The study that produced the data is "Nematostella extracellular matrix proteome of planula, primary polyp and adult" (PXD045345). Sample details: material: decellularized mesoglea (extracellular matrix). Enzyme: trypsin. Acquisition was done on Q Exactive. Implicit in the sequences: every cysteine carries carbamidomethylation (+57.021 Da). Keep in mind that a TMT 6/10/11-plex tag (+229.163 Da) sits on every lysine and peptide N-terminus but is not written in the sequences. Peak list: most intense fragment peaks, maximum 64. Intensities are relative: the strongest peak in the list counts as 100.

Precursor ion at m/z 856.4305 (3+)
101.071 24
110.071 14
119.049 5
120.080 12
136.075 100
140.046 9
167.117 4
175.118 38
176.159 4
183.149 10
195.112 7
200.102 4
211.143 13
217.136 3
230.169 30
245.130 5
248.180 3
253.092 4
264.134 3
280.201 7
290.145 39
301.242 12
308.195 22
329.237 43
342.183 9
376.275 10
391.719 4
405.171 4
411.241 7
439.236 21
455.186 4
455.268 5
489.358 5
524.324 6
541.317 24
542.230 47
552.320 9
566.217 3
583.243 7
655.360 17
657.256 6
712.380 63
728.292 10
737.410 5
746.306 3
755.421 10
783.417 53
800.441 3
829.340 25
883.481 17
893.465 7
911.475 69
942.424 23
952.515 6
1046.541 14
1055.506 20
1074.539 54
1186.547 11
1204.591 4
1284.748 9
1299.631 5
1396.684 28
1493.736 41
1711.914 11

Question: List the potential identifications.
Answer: VPDNGAQYPPLMLLTADHDDR
Match confidence: 99%
Alternatives: none

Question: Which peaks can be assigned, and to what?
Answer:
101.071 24 Q immonium
110.071 14 H immonium
119.049 5 ?
120.080 12 ?
136.075 100 Y immonium
140.046 9 ?
167.117 4 PP-CO internal
175.118 38 y1
176.159 4 ?
183.149 10 PL-CO internal
195.112 7 PP internal
200.102 4 AQ internal
211.143 13 PL internal
217.136 3 LM-CO internal
230.169 30 tag ion
245.130 5 LM internal
248.180 3 ?
253.092 4 DH internal
264.134 3 ?
280.201 7 ?
290.145 39 y2
301.242 12 a1
308.195 22 PPL internal
329.237 43 b1
342.183 9 PLM internal
376.275 10 ?
391.719 4 ?
405.171 4 y3
411.241 7 ?
439.236 21 PPLM internal
455.186 4 PDNGA internal
455.268 5 PLML internal
489.358 5 ?
524.324 6 ?
541.317 24 b3
542.230 47 y4
552.320 9 PPLML internal
566.217 3 ?
583.243 7 PDNGAQ internal
655.360 17 b4
657.256 6 y5
712.380 63 b5
728.292 10 y6
737.410 5 ?
746.306 3 ?
755.421 10 a6
783.417 53 b6
800.441 3 ?
829.340 25 y7
883.481 17 a7
893.465 7 b7-H2O
911.475 69 b7
942.424 23 y8
952.515 6 ?
1046.541 14 a8
1055.506 20 y9
1074.539 54 b8
1186.547 11 y10
1204.591 4 ?
1284.748 9 ?
1299.631 5 y11
1396.684 28 y12
1493.736 41 y13
1711.914 11 ?

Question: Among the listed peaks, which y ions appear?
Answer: y1, y2, y3, y4, y5, y6, y7, y8, y9, y10, y11, y12 and y13.

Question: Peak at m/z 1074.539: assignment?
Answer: Ion: b8. m/z: 1074.539. Corresponds to the first 8 residues (VPDNGAQY), charge 1+.